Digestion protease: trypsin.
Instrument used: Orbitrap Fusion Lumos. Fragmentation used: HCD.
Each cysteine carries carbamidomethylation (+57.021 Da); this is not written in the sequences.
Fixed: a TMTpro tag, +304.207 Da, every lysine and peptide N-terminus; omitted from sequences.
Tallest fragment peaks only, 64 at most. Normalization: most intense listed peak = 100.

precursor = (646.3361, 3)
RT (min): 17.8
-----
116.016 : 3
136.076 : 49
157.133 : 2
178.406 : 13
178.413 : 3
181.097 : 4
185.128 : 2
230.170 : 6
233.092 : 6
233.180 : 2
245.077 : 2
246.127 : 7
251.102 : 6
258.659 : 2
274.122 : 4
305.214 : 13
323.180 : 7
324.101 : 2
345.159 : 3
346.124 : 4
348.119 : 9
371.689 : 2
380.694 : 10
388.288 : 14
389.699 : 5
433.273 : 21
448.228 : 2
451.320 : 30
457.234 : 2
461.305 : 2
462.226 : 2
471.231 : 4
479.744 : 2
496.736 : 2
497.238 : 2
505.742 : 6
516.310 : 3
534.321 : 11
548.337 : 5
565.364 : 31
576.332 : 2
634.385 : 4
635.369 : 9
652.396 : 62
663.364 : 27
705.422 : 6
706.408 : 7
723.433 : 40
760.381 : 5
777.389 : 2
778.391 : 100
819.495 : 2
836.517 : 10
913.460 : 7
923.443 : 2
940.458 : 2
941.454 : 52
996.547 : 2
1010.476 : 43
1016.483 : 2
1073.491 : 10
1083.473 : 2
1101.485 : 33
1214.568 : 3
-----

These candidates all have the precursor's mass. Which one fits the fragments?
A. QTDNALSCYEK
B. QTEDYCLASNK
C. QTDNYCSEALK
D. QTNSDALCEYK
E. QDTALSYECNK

Best fit: B

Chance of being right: 0.99
Peak assignments: 136.076 (immonium Y), 157.133 (int(LA-CO)), 185.128 (int(LA)), 245.077 (int(ED)), 246.127 (int(CL-CO)), 274.122 (int(CL)), 305.214 (cleaved tag), 324.101 (int(YC)), 345.159 (int(CLA)), 346.124 (int(TED)), 433.273 (b(1)), 451.320 (y(1)), 516.310 (b(2)-H2O), 534.321 (b(2)), 548.337 (y(2)-NH3), 565.364 (y(2)), 634.385 (y(3)-H2O), 635.369 (a(3)), 652.396 (y(3)), 663.364 (b(3)), 705.422 (y(4)-H2O), 706.408 (y(4)-NH3), 723.433 (y(4)), 760.381 (b(4)-H2O), 778.391 (b(4)), 819.495 (y(5)-NH3), 836.517 (y(5)), 913.460 (a(5)), 923.443 (b(5)-H2O), 941.454 (b(5)), 996.547 (y(6)), 1073.491 (a(6)), 1083.473 (b(6)-H2O), 1101.485 (b(6)), 1214.568 (b(7))